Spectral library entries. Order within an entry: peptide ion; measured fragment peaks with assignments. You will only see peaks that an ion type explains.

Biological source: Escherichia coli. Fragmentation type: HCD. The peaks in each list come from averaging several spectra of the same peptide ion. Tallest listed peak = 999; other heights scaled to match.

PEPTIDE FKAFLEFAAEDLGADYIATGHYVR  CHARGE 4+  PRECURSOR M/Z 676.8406
102.055 456 immonium E
110.072 154 immonium H
120.081 999 immonium F
136.076 363 immonium Y
175.119 348 y1+
244.093 205 int. GAD
316.114 181 int. AED
407.156 113 int. GADY
437.250 96 y3+
540.287 108 y9++
597.800 116 y10++
631.330 296 y5+
633.316 145 y11++
661.828 511 y12++
718.373 143 y13++
732.378 359 y6+
775.885 168 y14++
803.415 830 y7+
866.450 106 b7-NH3+
883.463 167 b7+
916.497 338 y8+
954.508 177 b8+
1025.548 104 b9+
1079.567 150 y9+
1194.588 130 y10+
1269.613 135 b11+
Confidence: very high

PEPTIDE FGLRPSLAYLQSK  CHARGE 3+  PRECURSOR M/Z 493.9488
120.081 999 immonium F
129.102 197 y1-H2O+
130.086 80 y1-NH3+
136.076 352 immonium Y
143.118 18 int. GL-CO
147.113 121 y1+
157.097 13 int. PS-CO
157.133 38 int. LA-CO
171.113 16 int. GL
173.128 270 int. SL-CO
177.102 54 a2+
185.092 14 int. PS
185.129 30 int. LA
187.087 20 b2-H2O+
198.087 11 int. QS-H2O
201.123 49 int. SL
205.097 51 b2+
207.113 57 int. AY-CO
216.096 12 int. QS
216.135 35 y2-H2O+
234.145 175 y2+
235.107 33 int. AY
242.150 40 int. LQ
249.160 40 int. YL-CO
277.155 19 int. YL
327.214 28 int. GLR
329.182 14 int. LQS
344.194 66 y3-H2O+
345.176 90 y3-NH3+
362.203 92 y3+
386.229 10 b7++
405.213 19 int. YLQ
474.284 38 b4+
475.287 174 y4+
630.372 25 a6+
638.354 185 y5+
640.357 50 b6-H2O+
658.368 129 b6+
666.885 160 y12++
709.388 118 y6+
743.456 68 a7+
771.451 119 b7+
814.492 32 a8+
842.489 97 b8+
1005.551 25 b9+
1006.554 31 y9+
Confidence: very high

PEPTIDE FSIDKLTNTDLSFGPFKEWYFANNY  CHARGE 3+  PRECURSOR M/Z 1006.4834
207.115 220 a2+
235.109 305 b2+
279.099 352 y2-NH3+
296.127 530 y2+
300.132 142 int. ANN
330.183 170 b3-H2O+
393.144 412 y3-NH3+
403.238 999 b7++
410.169 226 y3+
463.224 213 b4+
559.287 153 b10-H2O++
568.290 207 b10++
591.318 180 b5+
611.249 189 y5-NH3+
628.282 148 y5+
686.393 155 b6-H2O+
688.359 245 int. PFKEW
704.404 497 b6+
805.460 203 b7+
851.413 237 int. PFKEWY
919.493 196 b8+
1020.556 184 b9+
1021.029 312 b18++
1105.555 150 b19-NH3++
1114.066 315 b19++
1117.563 178 b10-H2O+
1135.576 454 b10+
1187.099 159 b20-NH3++
1195.607 426 b20++
1231.635 172 b11-NH3+
1248.662 255 b11+
1249.647 152 b11+ isotope
1317.665 187 b12-H2O+
1318.676 196 b12-NH3+
1335.699 261 b12+
1361.665 169 b23++
1482.758 263 b13+
1539.783 155 b14+
1783.910 142 b16+
Confidence: very high